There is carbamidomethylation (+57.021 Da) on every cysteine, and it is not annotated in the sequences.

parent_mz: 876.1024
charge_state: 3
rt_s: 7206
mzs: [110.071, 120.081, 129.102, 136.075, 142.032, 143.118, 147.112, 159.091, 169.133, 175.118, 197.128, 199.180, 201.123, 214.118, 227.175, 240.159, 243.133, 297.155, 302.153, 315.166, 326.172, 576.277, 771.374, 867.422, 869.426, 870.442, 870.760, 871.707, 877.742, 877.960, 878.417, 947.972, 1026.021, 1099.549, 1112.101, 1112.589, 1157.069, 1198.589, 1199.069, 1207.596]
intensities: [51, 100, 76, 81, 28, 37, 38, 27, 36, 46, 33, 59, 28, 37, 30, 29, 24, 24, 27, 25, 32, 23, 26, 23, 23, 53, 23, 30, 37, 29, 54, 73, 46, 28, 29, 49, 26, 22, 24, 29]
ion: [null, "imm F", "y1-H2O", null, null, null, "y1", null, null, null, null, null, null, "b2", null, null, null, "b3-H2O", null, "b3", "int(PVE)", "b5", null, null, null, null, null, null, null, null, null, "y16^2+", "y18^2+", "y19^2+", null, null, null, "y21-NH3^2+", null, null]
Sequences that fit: {"[Carbamyl]-AVTNFGVPVEVFDSEEAEIFQKK": "speculative, 35%"}
Precursor neutral mass: 2625.285 Da

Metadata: The sample originates from Homo sapiens. Protein cleavage by trypsin. Spectra were recorded on Q Exactive using HCD fragmentation.